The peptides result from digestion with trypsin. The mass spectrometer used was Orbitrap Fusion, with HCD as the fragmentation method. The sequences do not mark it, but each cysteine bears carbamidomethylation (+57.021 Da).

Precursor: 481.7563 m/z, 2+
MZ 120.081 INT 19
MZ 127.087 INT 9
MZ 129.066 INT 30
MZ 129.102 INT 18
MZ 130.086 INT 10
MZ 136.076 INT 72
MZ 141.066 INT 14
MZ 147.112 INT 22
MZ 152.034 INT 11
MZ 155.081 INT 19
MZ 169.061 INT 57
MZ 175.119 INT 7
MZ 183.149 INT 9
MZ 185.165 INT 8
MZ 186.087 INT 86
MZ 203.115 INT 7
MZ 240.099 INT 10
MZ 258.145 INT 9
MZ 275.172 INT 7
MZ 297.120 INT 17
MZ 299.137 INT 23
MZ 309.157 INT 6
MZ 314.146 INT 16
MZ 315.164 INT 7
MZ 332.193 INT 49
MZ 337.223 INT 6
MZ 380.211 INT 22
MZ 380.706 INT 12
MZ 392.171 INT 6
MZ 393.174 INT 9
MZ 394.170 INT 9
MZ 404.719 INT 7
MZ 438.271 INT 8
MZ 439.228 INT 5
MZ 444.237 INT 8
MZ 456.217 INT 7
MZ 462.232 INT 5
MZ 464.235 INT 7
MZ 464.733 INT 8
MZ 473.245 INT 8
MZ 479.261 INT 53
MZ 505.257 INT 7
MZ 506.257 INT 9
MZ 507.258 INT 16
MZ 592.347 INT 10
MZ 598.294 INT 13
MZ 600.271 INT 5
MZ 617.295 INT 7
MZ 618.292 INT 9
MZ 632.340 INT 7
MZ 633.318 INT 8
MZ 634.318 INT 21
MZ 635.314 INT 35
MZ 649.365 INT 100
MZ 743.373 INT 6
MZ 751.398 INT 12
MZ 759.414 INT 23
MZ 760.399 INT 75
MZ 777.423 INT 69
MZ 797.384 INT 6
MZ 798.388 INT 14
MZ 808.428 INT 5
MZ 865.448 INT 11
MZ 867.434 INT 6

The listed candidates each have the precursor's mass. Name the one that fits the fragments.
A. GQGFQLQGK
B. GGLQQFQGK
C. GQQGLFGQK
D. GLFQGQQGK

C
Matched b and y ions stand at 4 for A, 3 for B, 9 for C and 2 for D.

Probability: 99%
Assignments:
m/z 120.081: immonium F
m/z 129.102: y1-18
m/z 130.086: y1-17
m/z 147.112: y1
m/z 169.061: b2-17
m/z 186.087: b2
m/z 258.145: y2-17
m/z 275.172: y2
m/z 297.120: b3-17
m/z 314.146: b3
m/z 315.164: y3-17
m/z 332.193: y3
m/z 380.706: y7-17^2
m/z 462.232: y4-17
m/z 473.245: prec-17^2
m/z 479.261: y4
m/z 592.347: y5
m/z 632.340: y6-17
m/z 649.365: y6
m/z 760.399: y7-17
m/z 777.423: y7
m/z 798.388: b8-18